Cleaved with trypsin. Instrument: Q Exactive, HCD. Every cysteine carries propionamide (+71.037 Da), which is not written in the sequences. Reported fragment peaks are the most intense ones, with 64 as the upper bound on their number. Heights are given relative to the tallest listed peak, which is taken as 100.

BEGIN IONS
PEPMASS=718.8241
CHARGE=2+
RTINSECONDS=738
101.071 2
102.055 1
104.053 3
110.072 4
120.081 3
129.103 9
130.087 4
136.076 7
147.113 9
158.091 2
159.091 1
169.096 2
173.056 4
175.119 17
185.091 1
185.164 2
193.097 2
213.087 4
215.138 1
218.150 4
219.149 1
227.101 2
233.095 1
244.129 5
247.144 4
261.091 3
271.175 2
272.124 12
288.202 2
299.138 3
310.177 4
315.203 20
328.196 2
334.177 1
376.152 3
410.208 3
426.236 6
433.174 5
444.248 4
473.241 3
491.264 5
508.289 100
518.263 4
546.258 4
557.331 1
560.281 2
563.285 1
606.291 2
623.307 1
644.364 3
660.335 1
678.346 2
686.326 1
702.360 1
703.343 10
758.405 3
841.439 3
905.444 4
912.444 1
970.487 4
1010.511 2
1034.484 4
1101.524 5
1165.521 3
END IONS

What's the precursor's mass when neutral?
A neutral mass of 1435.634 Da follows from (m/z − 1.00728) × 2.

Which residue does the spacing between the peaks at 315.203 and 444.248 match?
A gap of 129.045 fits glutamate (E), residue mass 129.043.

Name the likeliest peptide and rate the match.
DGVMEM(ox)NSIEPAK
Conf.: confident

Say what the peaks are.
147.11 = y1 | 218.15 = y2 | 315.20 = y3 | 444.25 = y4 | 557.33 = y5 | 644.36 = y6 | 758.41 = y7 | 905.44 = y8 | 1034.48 = y9 | 1165.52 = y10 | 173.06 = b2 | 272.12 = b3 | 129.10 = y1-H2O | 130.09 = y1-NH3 | 426.24 = y4-H2O | 841.44 = y8-CH4SO | 970.49 = y9-CH4SO | 1101.52 = y10-CH4SO | 244.13 = a3 | 102.06 = imm. E | 104.05 = imm. M